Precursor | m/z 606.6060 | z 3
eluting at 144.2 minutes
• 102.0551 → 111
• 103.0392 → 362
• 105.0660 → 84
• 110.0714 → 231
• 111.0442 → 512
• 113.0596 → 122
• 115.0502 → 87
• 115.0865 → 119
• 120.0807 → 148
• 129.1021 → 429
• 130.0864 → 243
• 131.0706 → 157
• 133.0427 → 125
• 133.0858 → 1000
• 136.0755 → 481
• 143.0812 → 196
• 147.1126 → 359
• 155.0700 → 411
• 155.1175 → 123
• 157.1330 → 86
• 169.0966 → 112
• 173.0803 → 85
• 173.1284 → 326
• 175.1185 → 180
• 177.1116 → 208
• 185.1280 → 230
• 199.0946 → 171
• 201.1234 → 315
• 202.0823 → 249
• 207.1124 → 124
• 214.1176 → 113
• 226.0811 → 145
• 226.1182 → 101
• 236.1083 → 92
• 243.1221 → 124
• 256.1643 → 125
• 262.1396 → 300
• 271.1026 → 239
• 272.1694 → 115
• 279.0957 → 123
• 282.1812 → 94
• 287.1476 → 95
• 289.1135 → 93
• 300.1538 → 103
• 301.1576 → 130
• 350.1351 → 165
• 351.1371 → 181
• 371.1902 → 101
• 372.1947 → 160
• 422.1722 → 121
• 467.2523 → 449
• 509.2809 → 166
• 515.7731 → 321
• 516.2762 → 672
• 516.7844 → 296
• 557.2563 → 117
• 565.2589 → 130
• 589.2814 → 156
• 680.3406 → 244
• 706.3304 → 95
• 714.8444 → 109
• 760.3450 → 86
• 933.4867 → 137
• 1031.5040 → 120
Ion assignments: y1 (147.1126), y2 (262.1396), y8 (933.4867), y8(2+) (467.2523), y10(2+) (589.2814), b2 (201.1234), y1-H2O (129.1021), y1-NH3 (130.0864), y9-NH3 (1031.5040), y12-H3PO4(2+) (680.3406), y13-H3PO4(2+) (760.3450), a2 (173.1284), imm. E (102.0551), imm. C(cam) (133.0427)
Peptide: LSC[Carbamidomethyl]S[Phospho]LEDLRSESVDK, 0.90
Mods: carbamidomethylation on C3 and phosphorylation on S4
Calculated mass: 1816.7914 Da
Mass error: +2.6 ppm
Share of listed intensity explained: 26%
Bond coverage: 5 of 14
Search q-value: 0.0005
Protein's organism: Homo sapiens
Observed mass: 1816.796 Da
Order not fixed by the main ion series: L1-S2, C3-L5, E6-D7, L8-V13

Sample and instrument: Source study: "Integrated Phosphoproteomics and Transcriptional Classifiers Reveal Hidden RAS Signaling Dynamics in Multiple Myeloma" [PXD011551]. Species sampled: Homo sapiens. Sample details: health: multiple myeloma; strain: AMO-1; extract: phosphopeptide enrichment (Fe3+-IMAC). Digested with trypsin. Precursors were fragmented using HCD; instrument: Q Exactive Plus.